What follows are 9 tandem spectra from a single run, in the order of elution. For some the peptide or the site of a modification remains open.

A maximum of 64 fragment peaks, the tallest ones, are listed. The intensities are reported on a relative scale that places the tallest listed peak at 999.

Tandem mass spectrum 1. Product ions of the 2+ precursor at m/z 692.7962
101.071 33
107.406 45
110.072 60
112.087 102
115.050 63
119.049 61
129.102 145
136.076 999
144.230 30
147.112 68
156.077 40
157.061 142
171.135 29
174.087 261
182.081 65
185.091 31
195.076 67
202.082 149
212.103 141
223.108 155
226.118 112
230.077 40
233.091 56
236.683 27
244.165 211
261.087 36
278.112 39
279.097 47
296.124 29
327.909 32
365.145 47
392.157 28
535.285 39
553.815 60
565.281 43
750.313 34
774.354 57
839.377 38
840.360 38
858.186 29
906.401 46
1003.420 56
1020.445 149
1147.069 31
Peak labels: 101.071 is imm Q, 112.087 is imm R-NH3, 115.050 is internal GG, 136.076 is imm Y, 174.087 is a(2), 182.081 is y(1), 202.082 is b(2), 226.118 is internal PQ, 230.077 is internal ND, 278.112 is y(2)-H2O, 279.097 is y(2)-NH3, 296.124 is y(2), 365.145 is b(3), 392.157 is y(4)-H2O, 750.313 is b(6), 774.354 is y(7)-NH3, 906.401 is y(8), 1003.420 is y(9)-NH3, 1020.445 is y(9)
Match: NSYNDRPQGGNY
Reliability: confident, 99%
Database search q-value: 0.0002
Organism: Saccharomyces cerevisiae
Order taken from the database: N1-S2, D5-R6, P7-G10

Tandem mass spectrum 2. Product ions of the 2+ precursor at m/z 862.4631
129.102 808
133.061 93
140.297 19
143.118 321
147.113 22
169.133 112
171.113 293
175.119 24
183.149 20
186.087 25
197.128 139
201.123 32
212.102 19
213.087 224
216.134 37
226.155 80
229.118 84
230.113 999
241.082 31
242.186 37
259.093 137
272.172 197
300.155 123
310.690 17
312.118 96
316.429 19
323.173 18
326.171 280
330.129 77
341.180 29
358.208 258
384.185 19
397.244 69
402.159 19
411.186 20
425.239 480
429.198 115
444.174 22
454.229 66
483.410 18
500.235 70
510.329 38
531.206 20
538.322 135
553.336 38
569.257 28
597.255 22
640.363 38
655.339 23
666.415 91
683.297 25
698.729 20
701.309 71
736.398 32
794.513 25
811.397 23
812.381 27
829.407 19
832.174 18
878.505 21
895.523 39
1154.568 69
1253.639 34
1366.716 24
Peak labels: 133.061 is y(1), 143.118 is a(2), 169.133 is internal PV-CO, 171.113 is b(2), 186.087 is internal AN, 197.128 is internal PV, 201.123 is internal VE-CO, 212.102 is y(2)-H2O, 213.087 is y(2)-NH3, 216.134 is internal SK, 226.155 is internal KP, 229.118 is internal VE, 230.113 is y(2), 241.082 is internal EE-H2O, 242.186 is internal IK, 259.093 is internal EE, 300.155 is b(3), 312.118 is internal EEA-H2O, 326.171 is internal PVE, 330.129 is internal EEA, 341.180 is y(3)-NH3, 358.208 is y(3), 402.159 is internal EANS, 411.186 is b(4)-H2O, 425.239 is internal PVEV, 429.198 is b(4), 444.174 is internal EEAN, 500.235 is b(5), 538.322 is internal PVEVI, 553.336 is y(5)-NH3, 597.255 is b(6)-NH3, 666.415 is internal PVEVIK, 683.297 is b(7)-H2O, 701.309 is b(7), 811.397 is b(8)-H2O, 812.381 is b(8)-NH3, 829.407 is b(8), 878.505 is y(8)-NH3, 895.523 is y(8), 1154.568 is b(11), 1253.639 is b(12), 1366.716 is b(13)
Match: AVEEANSKPVEVIKPN
Reliability: confident, 99%
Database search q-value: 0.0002
Organism: Saccharomyces cerevisiae
Order taken from the database: A1-V2, N6-S7, P9-E11

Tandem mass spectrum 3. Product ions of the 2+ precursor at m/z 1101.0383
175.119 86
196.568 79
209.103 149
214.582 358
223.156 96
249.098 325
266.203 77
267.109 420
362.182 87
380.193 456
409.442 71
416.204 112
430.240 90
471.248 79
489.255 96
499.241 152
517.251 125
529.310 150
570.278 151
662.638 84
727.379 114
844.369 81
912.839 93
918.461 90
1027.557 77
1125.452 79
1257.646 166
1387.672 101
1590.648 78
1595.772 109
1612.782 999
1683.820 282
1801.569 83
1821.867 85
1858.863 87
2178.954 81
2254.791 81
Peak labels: 175.119 is y(1), 209.103 is internal HA, 249.098 is b(2)-H2O, 267.109 is b(2), 362.182 is b(3)-H2O, 380.193 is b(3), 430.240 is y(4), 489.255 is a(4), 499.241 is b(4)-H2O, 517.251 is b(4), 529.310 is y(5), 570.278 is b(5)-H2O, 1257.646 is y(13), 1612.782 is y(16), 1683.820 is y(17)
Match: EHLHAPEEGSSGPLTEVGTPR with an M+1 precursor
Reliability: fairly confident, 90%
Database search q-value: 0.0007
Organism: Saccharomyces cerevisiae
Order taken from the database: E1-H2, P6-E8, G9-E16, G18-P20

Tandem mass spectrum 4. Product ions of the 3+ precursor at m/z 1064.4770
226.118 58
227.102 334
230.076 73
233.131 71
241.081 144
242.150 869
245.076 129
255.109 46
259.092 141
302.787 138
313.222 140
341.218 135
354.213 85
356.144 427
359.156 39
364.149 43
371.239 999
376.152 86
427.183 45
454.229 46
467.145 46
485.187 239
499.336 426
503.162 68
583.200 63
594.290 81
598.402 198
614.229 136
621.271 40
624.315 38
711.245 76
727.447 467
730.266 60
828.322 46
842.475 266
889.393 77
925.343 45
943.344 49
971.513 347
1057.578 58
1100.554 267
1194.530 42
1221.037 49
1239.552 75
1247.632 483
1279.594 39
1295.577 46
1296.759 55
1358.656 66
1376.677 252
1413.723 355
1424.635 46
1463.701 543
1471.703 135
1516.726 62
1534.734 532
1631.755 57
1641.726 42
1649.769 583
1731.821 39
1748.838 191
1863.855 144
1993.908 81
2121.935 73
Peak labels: 227.102 is internal PE, 230.076 is internal DN, 241.081 is internal EE-H2O, 242.150 is b(3), 245.076 is internal ED, 259.092 is internal EE, 313.222 is a(4), 341.218 is b(4), 354.213 is y(3)-NH3, 356.144 is internal PEE, 359.156 is internal VSGD, 364.149 is internal SEF, 371.239 is y(3), 485.187 is internal PEEE, 499.336 is y(4), 503.162 is internal EEED, 598.402 is y(5), 614.229 is internal PEEEE, 624.315 is y(10)^2, 727.447 is y(6), 842.475 is y(7), 971.513 is y(8), 1100.554 is y(9), 1247.632 is y(10), 1358.656 is y(11)-H2O, 1376.677 is y(11), 1463.701 is y(12), 1516.726 is y(13)-H2O, 1534.734 is y(13), 1631.755 is y(14)-H2O, 1649.769 is y(14), 1731.821 is y(15)-NH3, 1748.838 is y(15), 1863.855 is y(16), 2121.935 is y(18)
Match: GAIVSGDNPEEEEDVDASEFEEDEVKPVR with an M+1 precursor
Reliability: confident, 98%
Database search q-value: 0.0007
Organism: Saccharomyces cerevisiae
Order taken from the database: G1-I3, S5-E11, P27-R29

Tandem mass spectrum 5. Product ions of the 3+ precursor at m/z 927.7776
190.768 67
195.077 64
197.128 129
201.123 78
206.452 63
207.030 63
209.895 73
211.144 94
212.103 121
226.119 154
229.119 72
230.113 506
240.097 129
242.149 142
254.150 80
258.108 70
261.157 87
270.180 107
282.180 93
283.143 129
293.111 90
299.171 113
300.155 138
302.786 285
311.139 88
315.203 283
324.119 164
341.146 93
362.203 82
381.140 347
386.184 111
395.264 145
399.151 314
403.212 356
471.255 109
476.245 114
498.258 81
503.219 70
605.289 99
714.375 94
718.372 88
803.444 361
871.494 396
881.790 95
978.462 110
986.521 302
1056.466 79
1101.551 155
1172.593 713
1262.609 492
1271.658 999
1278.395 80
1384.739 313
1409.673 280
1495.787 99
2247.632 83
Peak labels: 230.113 is a(2), 240.097 is b(2)-H2O, 258.108 is b(2), 261.157 is y(2), 299.171 is internal IAN, 341.146 is b(3)-H2O, 362.203 is y(3), 399.151 is b(4)-NH3, 476.245 is y(4), 503.219 is internal MELE, 605.289 is y(5), 718.372 is y(6), 978.462 is y(8), 1262.609 is y(22)^2
Match: QETGLIANYNELKDDVMELENTNK
Reliability: fairly confident, 90%
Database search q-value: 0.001
Organism: Saccharomyces cerevisiae
Order taken from the database: Q1-E2, T3-V16, M17-E18, N23-K24

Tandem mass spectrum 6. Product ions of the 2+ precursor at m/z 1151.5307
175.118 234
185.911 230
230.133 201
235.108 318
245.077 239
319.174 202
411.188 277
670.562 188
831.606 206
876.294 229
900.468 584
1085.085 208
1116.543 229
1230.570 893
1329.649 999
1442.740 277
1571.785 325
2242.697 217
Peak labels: 175.118 is y(1), 235.108 is internal FS, 245.077 is internal DE, 319.174 is y(3), 900.468 is y(8), 1116.543 is y(10), 1230.570 is y(11), 1329.649 is y(12), 1442.740 is y(13), 1571.785 is y(14)
Match: ADEDEGIEIVNTDFSLAYGSR with an M+1 precursor
Reliability: fairly confident, 90%
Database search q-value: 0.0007
Organism: Saccharomyces cerevisiae
Order taken from the database: A1-I7, T12-D13, F14-Y18, G19-S20

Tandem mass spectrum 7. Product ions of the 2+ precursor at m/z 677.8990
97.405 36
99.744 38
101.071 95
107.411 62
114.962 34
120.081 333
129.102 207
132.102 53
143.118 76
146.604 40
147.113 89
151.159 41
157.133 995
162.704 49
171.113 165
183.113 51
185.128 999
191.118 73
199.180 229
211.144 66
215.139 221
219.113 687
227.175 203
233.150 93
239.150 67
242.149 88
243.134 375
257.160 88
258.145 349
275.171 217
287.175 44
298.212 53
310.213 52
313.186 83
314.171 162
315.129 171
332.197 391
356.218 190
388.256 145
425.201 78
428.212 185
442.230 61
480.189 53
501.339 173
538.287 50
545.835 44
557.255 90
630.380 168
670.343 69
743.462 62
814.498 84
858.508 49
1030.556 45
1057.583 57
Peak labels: 101.071 is imm Q, 129.102 is y(1)-H2O, 147.113 is y(1), 157.133 is a(2), 185.128 is b(2), 257.160 is y(2)-H2O, 258.145 is y(2)-NH3, 275.171 is y(2), 298.212 is b(3), 313.186 is internal QAL, 314.171 is internal ALE, 315.129 is internal DQA, 356.218 is internal LEL, 388.256 is y(3), 428.212 is internal LDQA, 442.230 is internal QALE, 501.339 is y(4), 630.380 is y(5), 743.462 is y(6), 814.498 is y(7), 1057.583 is y(9)
Match: ALLDQALELIQK
Reliability: confident, 99%
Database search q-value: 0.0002
Organism: Saccharomyces cerevisiae
Order taken from the database: A1-L2, D4-Q5

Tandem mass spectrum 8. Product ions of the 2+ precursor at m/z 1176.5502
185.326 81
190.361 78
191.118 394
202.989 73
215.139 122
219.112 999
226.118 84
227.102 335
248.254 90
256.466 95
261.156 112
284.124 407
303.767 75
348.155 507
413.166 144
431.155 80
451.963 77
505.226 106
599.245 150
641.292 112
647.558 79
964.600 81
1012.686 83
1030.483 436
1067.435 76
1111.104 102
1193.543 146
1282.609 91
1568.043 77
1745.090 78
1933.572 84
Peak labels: 191.118 is a(2), 219.112 is b(2), 227.102 is internal PE, 261.156 is y(2), 284.124 is internal PAD, 348.155 is b(3), 413.166 is internal PADE, 431.155 is internal DEW, 505.226 is y(4), 599.245 is internal PADEW, 641.292 is internal PEWID, 1030.483 is y(8), 1193.543 is y(9)
Match: FAEIPADEWVYPEWIDENK with an M+1 precursor
Reliability: fairly confident, 90%
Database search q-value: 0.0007
Organism: Saccharomyces cerevisiae
Order taken from the database: F1-A2, I4-V10, P12-I15, D16-E17, N18-K19

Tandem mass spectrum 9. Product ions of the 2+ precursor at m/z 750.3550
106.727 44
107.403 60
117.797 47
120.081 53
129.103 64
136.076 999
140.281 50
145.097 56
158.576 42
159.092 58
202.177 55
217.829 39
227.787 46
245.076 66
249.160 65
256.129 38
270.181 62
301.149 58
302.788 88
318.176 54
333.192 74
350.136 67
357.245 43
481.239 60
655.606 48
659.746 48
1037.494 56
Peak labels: 120.081 is imm F, 129.103 is y(1)-H2O, 136.076 is imm Y, 159.092 is imm W, 245.076 is internal DE, 333.192 is y(2), 350.136 is b(3), 1037.494 is y(8)
Match: DAYIDEIAEFWK
Reliability: tentative, 60%

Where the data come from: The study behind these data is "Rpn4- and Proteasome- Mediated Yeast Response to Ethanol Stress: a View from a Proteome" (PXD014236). Origin (species): Saccharomyces cerevisiae. Conditions of this sample: medium: YPD. For digestion, trypsin was used. The mass spectrometer used for acquisition was Q Exactive HF.